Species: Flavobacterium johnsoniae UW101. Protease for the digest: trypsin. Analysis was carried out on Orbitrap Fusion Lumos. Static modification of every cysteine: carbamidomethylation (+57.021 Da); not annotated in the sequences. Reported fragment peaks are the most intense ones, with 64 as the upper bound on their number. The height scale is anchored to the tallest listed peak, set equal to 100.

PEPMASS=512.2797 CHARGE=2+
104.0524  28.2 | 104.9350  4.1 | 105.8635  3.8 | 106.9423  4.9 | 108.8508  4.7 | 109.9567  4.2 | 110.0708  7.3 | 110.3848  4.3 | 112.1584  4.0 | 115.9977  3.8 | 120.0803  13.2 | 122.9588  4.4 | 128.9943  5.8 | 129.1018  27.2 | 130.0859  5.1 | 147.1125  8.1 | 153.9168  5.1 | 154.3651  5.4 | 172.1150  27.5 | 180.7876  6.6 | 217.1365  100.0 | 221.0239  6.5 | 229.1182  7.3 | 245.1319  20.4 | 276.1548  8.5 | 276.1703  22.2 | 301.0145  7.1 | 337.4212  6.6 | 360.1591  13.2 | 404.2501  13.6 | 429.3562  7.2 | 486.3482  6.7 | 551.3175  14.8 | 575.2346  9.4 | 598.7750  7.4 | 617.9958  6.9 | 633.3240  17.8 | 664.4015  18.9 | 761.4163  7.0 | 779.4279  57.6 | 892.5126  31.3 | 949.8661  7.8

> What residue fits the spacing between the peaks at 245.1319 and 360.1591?
The two peaks differ by 115.0272; this matches aspartate (D), residue mass 115.0269.

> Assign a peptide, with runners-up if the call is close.
MLDIFKEK
Confidence: firm
Next best: none found

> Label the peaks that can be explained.
147.1125 (y1); 276.1548 (y2); 404.2501 (y3); 551.3175 (y4); 664.4015 (y5); 779.4279 (y6); 892.5126 (y7); 245.1319 (b2); 360.1591 (b3); 129.1018 (y1-H2O); 130.0859 (y1-NH3); 761.4163 (y6-H2O); 217.1365 (a2); 229.1182 (int. LD); 276.1703 (int. FK); 104.0524 (imm(M)); 120.0803 (imm(F))

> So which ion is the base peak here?
m/z 217.1365 represents a2, namely the first 2 residues (ML), charge 1+, minus CO.

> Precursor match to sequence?
The m/z calculates to 512.2808, so the error is -2.2 ppm.

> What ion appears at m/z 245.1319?
That's b2 at m/z 245.1319, in other words the first 2 residues (ML), charge 1+.